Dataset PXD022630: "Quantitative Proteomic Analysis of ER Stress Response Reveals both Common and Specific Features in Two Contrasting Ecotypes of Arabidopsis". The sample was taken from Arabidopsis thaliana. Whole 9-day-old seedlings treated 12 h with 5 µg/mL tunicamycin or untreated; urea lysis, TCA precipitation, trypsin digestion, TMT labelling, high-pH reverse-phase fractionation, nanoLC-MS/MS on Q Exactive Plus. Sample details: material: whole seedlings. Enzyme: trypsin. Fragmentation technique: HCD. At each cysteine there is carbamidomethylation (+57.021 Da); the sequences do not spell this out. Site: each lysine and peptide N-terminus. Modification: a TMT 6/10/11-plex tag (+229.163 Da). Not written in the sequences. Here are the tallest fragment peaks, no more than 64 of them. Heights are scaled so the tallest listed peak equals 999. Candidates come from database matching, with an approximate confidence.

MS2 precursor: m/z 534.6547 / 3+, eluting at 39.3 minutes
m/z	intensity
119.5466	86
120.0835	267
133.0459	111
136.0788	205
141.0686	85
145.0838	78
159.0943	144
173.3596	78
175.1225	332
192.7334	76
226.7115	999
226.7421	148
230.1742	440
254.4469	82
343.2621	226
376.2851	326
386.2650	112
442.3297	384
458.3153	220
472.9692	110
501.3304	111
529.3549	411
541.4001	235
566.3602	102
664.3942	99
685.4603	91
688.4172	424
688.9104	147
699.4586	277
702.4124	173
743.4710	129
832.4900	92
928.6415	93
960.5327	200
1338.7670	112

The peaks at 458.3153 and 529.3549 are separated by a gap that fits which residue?
Measured gap 71.0396 versus residue mass 71.0371: a match to alanine (A).

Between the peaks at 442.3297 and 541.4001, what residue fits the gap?
Subtraction gives 99.0704, which matches the residue mass of valine (V) (99.0684).

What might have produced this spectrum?
- LVVSDCGLAALVR (99%)

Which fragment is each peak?
immonium C(cam) 133.0459 | y1 175.1225 | intact tag 230.1742 | b1 343.2621 | b2 442.3297 | y4 458.3153 | y5 529.3549 | b3 541.4001 | y7 699.4586 | b5 743.4710 | b7 960.5327

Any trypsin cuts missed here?
No site was missed.

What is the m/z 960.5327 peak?
You are looking at b7 at m/z 960.5327, which corresponds to the first 7 residues (LVVSDCG), charge 1+.

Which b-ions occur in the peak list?
b1, b2, b3, b5 and b7.